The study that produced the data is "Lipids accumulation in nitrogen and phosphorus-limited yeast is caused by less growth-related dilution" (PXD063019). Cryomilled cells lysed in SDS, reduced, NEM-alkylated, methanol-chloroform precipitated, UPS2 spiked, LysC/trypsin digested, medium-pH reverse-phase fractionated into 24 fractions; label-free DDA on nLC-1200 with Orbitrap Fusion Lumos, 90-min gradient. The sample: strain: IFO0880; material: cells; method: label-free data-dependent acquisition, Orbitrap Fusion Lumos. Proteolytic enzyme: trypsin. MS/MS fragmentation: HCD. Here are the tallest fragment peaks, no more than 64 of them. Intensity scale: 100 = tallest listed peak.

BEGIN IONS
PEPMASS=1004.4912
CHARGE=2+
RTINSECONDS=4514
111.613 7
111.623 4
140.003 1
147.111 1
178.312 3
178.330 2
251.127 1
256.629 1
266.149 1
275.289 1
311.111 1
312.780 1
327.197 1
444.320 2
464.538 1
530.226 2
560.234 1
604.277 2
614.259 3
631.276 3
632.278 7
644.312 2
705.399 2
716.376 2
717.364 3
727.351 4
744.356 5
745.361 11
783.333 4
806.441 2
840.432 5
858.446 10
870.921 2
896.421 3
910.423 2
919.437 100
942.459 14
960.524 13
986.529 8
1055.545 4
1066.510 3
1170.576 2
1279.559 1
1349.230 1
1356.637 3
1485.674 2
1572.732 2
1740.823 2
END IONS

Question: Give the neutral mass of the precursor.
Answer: Using (m/z − 1.00728) × 2, the mass is 2006.968 Da.

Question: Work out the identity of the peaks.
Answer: 604.277 (y5), 717.364 (y6 +L), 942.459 (y8 +PQ), 1055.545 (y9 +I), 1170.576 (y10 +D), 1356.637 (y11 +W), 1485.674 (y12 +E), 1572.732 (y13 +S), 1740.823 (y15 +PA), 870.921 (y15++), 919.437 (y16++ +P), 1066.510 (b10), 910.423 (y16-H2O++), 266.149 (PPA internal)

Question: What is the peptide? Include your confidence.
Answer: GIPPASEWDIPQLEENGR (99%)